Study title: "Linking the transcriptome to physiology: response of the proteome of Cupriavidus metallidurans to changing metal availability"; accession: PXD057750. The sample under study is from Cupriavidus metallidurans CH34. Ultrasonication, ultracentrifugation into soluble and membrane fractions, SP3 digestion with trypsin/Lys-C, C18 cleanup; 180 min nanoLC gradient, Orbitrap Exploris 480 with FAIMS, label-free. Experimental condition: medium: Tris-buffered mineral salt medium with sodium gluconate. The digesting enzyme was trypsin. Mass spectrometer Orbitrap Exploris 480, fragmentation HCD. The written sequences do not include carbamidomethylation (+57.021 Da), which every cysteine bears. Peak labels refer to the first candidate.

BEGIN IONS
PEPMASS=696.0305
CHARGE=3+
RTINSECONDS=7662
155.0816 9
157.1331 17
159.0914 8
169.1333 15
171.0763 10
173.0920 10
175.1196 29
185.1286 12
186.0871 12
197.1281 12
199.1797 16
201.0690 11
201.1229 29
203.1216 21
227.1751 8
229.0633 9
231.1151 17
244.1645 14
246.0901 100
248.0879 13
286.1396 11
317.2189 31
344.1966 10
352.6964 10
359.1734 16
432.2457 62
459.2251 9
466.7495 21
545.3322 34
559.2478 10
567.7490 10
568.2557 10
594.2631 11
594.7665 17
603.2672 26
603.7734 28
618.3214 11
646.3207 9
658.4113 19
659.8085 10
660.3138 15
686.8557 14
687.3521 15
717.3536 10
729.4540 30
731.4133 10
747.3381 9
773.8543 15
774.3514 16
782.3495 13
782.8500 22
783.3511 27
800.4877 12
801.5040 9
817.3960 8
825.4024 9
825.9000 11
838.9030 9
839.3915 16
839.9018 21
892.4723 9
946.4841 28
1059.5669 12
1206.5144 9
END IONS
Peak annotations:
175.1196: y1
618.3214: y5
731.4133: y6
946.4841: y9
1059.5669: y10
186.0871: b2
Putative peptide: NAGVDAVDTALLGSALSENLR (highly likely)
Molecular formula: C87H148N26O33 | Theoretical neutral mass: 2085.0702 Da | Mass error: -0.3 ppm | Intensity explained: 9% | Backbone bonds with an ion: 6 of 20 | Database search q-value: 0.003 | Residues whose order the peaks leave open: N1-A2, G3-L11, G13-A15, S17-L20